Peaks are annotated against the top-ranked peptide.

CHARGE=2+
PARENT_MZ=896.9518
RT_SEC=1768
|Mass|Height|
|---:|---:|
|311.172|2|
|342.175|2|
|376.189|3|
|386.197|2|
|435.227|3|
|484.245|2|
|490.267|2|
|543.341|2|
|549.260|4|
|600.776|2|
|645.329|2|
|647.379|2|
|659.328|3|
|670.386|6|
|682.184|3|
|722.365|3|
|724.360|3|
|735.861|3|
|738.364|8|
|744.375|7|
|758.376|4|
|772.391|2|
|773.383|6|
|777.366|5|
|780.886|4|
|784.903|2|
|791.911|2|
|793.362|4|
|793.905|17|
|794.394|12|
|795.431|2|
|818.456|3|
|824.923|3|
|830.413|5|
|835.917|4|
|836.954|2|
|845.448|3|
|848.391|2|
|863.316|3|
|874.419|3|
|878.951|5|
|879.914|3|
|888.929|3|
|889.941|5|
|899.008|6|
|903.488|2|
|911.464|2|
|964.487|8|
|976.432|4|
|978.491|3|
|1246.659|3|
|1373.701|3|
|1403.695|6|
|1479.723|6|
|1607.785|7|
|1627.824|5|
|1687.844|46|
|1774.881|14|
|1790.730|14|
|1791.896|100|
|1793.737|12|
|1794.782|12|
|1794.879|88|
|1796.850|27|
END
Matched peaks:
- 976.432: y10
- 670.386: b7
- 964.487: b9
- 1403.695: b14
- 1687.844: b17
- 835.917: b17-NH3++
Leading candidate: AAGLKTQFM(ox)GPEGVANVS
ID confidence: likely, 75%
Not ruled out: none of these (long shot, 25%)

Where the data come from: Species listed for the study: Saccharomyces cerevisiae and Escherichia coli str. K-12 substr. W3110. Sample conditions: extract: newly synthesised protein eluate (amino acid-blocked streptavidin beads). Enzymatic digestion was performed using trypsin. The mass spectrometer used for acquisition was Bruker Daltonics timsTOF series.